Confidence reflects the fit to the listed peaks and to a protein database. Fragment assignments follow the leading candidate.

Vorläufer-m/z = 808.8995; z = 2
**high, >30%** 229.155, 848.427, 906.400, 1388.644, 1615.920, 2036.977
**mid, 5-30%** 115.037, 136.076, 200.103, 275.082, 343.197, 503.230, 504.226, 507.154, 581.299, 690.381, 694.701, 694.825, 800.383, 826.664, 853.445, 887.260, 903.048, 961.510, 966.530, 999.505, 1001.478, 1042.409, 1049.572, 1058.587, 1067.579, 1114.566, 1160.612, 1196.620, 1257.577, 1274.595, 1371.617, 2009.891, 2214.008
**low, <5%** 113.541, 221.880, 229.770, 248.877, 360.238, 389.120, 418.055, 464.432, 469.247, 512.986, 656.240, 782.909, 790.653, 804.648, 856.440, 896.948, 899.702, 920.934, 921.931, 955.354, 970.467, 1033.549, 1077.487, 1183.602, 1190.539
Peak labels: 229.16 (y2 +PL), 343.20 (y3 +N), 503.23 (y4 +C[+57.0215]), 200.10 (b2 +AQ), 1001.48 (b8), 1114.57 (b9 +L), 1274.60 (b10 +C[+57.0215]), 1388.64 (b11 +N), 694.83 (b11++), 1257.58 (b10-NH3), 1371.62 (b11-NH3), 800.38 (precursor-NH3++)
Candidates, best first:
* AQEFIHQFLC[+57.0215]NPL 90%
PTMs: carbamidomethylation on C10
Cleavages seen: 5 of 12
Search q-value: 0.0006
Source protein: Type II inositol 1,4,5-trisphosphate 5-phosphatase (INPP5B, P32019)
Precursor neutral mass: 1615.784 Da
Residues whose order the peaks leave open: A1-Q2, E3-F8, P12-L13

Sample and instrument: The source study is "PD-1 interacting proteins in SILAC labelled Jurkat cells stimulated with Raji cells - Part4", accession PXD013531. This sample is of Homo sapiens origin. Jurkat-PD-1-OST cells mixed with SILAC heavy (Lys8/Arg10) Raji cells plus SEE, lysed in n-dodecyl-β-maltoside, Strep-Tactin affinity purification, trypsin digestion; Orbitrap Fusion Lumos HCD data-dependent acquisition. Sample details: strain: Jurkat T cells with heavy-labelled Raji B cells; material: PD-1-OST affinity-purified complexes from cell lysate; extract: Strep-Tactin affinity purification. Proteolytic enzyme: trypsin. Mass spectrometer used: Orbitrap Fusion Lumos. The peak lists were processed by MaxQuant, which moves fragments of known charge to their 1+ m/z.